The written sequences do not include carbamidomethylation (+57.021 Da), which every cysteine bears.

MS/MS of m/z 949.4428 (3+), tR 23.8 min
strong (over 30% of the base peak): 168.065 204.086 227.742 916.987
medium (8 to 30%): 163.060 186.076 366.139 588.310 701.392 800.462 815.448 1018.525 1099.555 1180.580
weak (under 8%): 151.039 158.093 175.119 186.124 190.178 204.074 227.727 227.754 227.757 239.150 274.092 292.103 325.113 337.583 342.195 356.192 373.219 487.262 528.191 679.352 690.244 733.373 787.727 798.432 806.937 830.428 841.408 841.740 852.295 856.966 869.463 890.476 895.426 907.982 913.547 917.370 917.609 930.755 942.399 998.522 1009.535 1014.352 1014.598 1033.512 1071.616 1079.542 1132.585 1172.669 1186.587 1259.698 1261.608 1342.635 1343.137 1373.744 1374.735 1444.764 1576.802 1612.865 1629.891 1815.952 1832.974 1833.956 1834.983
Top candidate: GKANSTGTLVITNPTR carrying about 1216 Da of N-glycan of unsettled composition [good, 90%]
Fragment matches: {"y1-NH3+": 158.093, "HexNAc-2H2O oxonium": 168.065, "y1+": 175.119, "HexNAc-H2O oxonium": 186.076, "b2+": 186.124, "HexNAc oxonium": 204.086, "b3-H2O+": 239.150, "y6-H2O++": 342.195, "y3-NH3+": 356.192, "HexHexNAc oxonium": 366.139, "y3+": 373.219, "y4+": 487.262, "Hex2HexNAc oxonium": 528.191, "y5+": 588.310, "Y2+++": 679.352, "y6+": 701.392, "Y3+++": 733.373, "y7+": 800.462, "Y0++": 815.448, "b9+": 830.428, "Y5+++": 841.408, "Y5+++ iso1": 841.740, "y8+": 913.547, "Y1++": 916.987, "y9+": 1014.598, "Y2++": 1018.525, "y10+": 1071.616, "Y3++": 1099.555, "y11+": 1172.669, "Y4++": 1180.580, "y12+": 1259.698, "Y5++": 1261.608, "y13+": 1373.744, "y14+": 1444.764, "Y0+": 1629.891, "Y1+": 1832.974}

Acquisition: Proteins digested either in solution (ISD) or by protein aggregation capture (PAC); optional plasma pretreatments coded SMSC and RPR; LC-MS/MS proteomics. The protease used was trypsin. Fragmented using HCD.